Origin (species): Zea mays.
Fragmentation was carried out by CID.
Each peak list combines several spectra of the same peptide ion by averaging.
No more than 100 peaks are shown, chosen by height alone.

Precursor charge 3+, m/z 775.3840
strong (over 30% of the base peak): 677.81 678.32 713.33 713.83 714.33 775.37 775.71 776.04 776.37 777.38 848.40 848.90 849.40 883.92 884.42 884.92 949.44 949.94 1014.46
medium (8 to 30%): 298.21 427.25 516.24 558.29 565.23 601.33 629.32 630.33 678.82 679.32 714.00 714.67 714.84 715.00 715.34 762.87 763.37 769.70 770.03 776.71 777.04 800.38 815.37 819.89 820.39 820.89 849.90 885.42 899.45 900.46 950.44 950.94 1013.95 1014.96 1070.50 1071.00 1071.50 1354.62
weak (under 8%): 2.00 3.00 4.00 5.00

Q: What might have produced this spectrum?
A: IALEMAGNVAPEEALHIGDSMR (confidence 99%)

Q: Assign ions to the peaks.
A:
b3 298.21
b4 427.25
b5 558.29
y5 565.23
a6 601.33
b6 629.32
b6 isotope 630.33
y12++ 677.81
y12++ isotope 678.32
y12++ 2nd isotope 678.82
y12++ 3rd isotope 679.32
y13++ 713.33
y13++ isotope 713.83
y20+++ 714.00
y13++ 2nd isotope 714.33
y13++ 3rd isotope 714.84
y14++ 762.87
y14++ isotope 763.37
p-NH3+++ 769.70
p-NH3+++ isotope 770.03
p+++ 775.37
p+++ isotope 775.71
p+++ 2nd isotope 776.04
p+++ 3rd isotope 776.37
b8 800.38
y7 815.37
y15++ 819.89
y15++ isotope 820.39
y15++ 2nd isotope 820.89
y16++ 848.40
y16++ isotope 848.90
y16++ 2nd isotope 849.40
y16++ 3rd isotope 849.90
y17++ 883.92
y17++ isotope 884.42
y17++ 2nd isotope 884.92
y17++ 3rd isotope 885.42
b9 899.45
b9 isotope 900.46
y18++ 949.44
y18++ isotope 949.94
y18++ 2nd isotope 950.44
y18++ 3rd isotope 950.94
y19++ 1013.95
y19++ isotope 1014.46
y19++ 2nd isotope 1014.96
y20++ 1070.50
y20++ isotope 1071.00
y20++ 2nd isotope 1071.50
y12 1354.62